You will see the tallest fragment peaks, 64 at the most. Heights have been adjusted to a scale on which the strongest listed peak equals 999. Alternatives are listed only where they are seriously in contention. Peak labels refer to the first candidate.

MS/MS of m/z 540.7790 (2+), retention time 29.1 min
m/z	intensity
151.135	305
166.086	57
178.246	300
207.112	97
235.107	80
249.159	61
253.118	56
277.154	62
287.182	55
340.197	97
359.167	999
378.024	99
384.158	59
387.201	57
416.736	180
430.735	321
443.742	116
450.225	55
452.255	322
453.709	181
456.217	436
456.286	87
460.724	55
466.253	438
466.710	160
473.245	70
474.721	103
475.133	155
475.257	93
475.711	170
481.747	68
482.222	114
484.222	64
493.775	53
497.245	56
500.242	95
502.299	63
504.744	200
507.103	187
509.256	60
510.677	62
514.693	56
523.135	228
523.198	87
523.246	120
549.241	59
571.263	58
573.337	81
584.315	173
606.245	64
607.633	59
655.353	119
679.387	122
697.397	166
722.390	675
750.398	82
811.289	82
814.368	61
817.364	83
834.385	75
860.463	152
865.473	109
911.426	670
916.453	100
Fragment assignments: 340.197 (b6-H2O 2+), 359.167 (b3), 384.158 (y3), 430.735 (b7 2+), 456.217 (b4), 466.253 (b8 2+), 497.245 (y4), 502.299 (int PKLY), 573.337 (int PKLYA), 584.315 (b5), 679.387 (b6-H2O), 697.397 (b6), 722.390 (y6), 860.463 (b7)
ID: SRDPKLYAM [99%]
Modified residues: none
Explained intensity: 39%
Protein: Phosphatidylinositol 4,5-bisphosphate 3-kinase catalytic subunit gamma isoform (PIK3CG, P48736)
Position in protein: 190-198
Taxon: Homo sapiens
Observed mass: 1079.543 Da
Residues whose order the peaks leave open: S1-D3

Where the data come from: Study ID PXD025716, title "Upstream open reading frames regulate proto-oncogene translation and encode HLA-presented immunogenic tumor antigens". The sample analysed here came from Homo sapiens. Experimental condition: material: CD34-enriched hematopoietic progenitor cells from mobilized blood; clinical group: benign (no hematological malignancy); extract: HLA class I peptides (W6/32 immunoaffinity); method: nano-LC-MS/MS, Orbitrap Fusion Lumos, CID, positive. Enzyme: none (no digestion step). Fragment ions were generated by CID.